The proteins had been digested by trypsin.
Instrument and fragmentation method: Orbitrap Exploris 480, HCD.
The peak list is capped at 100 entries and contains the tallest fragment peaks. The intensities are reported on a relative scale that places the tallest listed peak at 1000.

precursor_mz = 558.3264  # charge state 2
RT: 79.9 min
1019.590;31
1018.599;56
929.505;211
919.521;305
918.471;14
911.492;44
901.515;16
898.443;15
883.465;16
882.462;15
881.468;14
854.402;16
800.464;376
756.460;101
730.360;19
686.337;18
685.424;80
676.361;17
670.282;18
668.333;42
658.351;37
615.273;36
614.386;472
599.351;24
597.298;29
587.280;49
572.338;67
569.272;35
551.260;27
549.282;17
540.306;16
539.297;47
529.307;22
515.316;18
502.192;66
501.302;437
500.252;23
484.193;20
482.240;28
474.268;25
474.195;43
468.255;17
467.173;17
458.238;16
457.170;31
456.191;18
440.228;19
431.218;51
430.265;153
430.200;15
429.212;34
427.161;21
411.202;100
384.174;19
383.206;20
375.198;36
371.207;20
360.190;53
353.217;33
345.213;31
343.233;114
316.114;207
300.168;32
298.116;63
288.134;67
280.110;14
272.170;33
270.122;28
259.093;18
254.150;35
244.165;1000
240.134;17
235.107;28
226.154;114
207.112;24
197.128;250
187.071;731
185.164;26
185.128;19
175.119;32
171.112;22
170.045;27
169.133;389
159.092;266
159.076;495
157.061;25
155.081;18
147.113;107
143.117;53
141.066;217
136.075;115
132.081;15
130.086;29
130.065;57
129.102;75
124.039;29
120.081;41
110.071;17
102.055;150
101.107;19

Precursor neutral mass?
Subtract 1.00728 from the m/z and multiply the result by 2: 1114.638 Da.

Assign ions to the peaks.
* 147.113 = y1
* 244.165 = y2
* 345.213 = y3
* 515.316 = y5
* 572.338 = y6
* 685.424 = y7
* 756.460 = y8
* 919.521 = y9
* 1018.599 = y10
* 197.128 = b2
* 360.190 = b3
* 658.351 = b7
* 129.102 = y1-H2O
* 130.086 = y1-NH3
* 226.154 = y2-H2O
* 901.515 = y9-H2O
* 169.133 = a2
* 101.107 = imm. K
* 136.075 = imm. Y

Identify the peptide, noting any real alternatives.
PVYALGGLTPK, very strong
Another precursor seems to contribute: GEEWLASVPK (2+), giving b2 187.071, b3 316.114, y3 343.233, y4 430.265, y5 501.302, b4 502.192, y6 614.386, b5 615.273, y7 800.464, y8 929.505